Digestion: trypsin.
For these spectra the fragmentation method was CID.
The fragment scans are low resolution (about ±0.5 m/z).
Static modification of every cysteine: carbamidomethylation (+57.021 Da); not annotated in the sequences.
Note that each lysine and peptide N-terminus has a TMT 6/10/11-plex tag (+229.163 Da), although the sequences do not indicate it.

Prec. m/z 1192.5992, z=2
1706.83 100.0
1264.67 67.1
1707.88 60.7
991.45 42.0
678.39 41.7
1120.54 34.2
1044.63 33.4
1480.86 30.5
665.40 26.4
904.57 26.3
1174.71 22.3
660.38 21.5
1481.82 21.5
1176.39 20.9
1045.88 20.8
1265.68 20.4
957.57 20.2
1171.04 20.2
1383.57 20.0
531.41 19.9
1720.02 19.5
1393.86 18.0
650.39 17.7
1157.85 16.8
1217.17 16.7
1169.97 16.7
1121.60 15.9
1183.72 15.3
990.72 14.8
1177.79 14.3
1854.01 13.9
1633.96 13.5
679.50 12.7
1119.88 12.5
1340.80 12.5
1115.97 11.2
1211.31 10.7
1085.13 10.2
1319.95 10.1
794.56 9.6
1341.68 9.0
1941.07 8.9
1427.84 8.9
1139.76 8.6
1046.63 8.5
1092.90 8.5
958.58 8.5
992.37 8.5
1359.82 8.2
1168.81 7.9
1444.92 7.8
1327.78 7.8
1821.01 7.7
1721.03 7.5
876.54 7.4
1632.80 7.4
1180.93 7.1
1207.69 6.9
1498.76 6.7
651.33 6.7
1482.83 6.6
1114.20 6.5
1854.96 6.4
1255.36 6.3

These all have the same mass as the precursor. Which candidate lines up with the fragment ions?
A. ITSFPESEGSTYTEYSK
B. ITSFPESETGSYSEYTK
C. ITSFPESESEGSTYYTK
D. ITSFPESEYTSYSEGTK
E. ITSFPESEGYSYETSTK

E
Count of matched b and y ions: 13 for A, 11 for B, 13 for C, 11 for D and 21 for E.

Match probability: 0.99
Matched peaks:
1706.83 → y13
1264.67 → y9
1707.88 → y13+i
991.45 → b7
678.39 → b4
1120.54 → b8
1044.63 → y7
1480.86 → y11
665.40 → y4
904.57 → b6
660.38 → b4-H2O
1481.82 → y11+i
1265.68 → y9+i
957.57 → y6
531.41 → b3
1720.02 → b13
1393.86 → y10
650.39 → a4
1121.60 → b8+i
1183.72 → precursor-H2O^2
1177.79 → b9
1854.01 → y14
679.50 → b4+i
1340.80 → b10
794.56 → y5
1341.68 → b10+i
1941.07 → y15
1427.84 → b11
958.58 → y6+i
992.37 → b7+i
1821.01 → b14
1721.03 → b13+i
876.54 → a6
1207.69 → y8
1854.96 → y14+i